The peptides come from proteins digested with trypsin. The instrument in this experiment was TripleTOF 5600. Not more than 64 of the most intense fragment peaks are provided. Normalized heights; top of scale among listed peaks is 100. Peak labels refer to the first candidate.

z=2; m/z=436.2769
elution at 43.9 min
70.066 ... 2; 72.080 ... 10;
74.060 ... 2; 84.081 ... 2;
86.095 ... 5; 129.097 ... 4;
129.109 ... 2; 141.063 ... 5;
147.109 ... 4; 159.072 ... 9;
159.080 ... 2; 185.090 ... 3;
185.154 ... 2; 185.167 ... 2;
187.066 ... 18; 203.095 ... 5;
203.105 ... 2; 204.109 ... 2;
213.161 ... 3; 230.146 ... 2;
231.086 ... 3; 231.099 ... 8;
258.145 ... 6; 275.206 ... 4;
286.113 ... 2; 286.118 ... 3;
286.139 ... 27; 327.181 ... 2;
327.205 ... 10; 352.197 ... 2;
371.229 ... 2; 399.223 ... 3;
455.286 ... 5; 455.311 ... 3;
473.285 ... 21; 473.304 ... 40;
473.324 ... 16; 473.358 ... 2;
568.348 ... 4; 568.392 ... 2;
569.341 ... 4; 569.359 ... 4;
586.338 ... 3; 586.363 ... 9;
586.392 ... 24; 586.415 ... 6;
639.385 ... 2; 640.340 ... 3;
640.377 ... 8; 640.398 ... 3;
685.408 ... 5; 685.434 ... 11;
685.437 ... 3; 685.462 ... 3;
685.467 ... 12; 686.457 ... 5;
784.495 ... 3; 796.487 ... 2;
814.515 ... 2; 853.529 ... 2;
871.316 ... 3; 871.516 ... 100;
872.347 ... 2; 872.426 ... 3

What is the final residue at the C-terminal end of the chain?
Lysine, K.

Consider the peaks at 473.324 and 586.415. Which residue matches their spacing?
Measured gap 113.091 versus residue mass 113.084: a match to leucine or isoleucine (L/I).

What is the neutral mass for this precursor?
Computed: 870.539 Da. Method: (m/z − 1.00728) × 2.

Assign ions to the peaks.
imm(V) = 72.080 | imm(K-NH3) = 84.081 | imm(L/I) = 86.095 | y1+ = 147.109 | a2+ = 159.080 | b2+ = 187.066 | a3+ = 258.145 | b3+ = 286.139 | a4+ = 371.229 | b4+ = 399.223 | y4-H2O+ = 455.311 | y4+ = 473.324 | y5-NH3+ = 569.359 | y5+ = 586.415 | y6+ = 685.467

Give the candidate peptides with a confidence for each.
EGVIRLGK (fairly confident)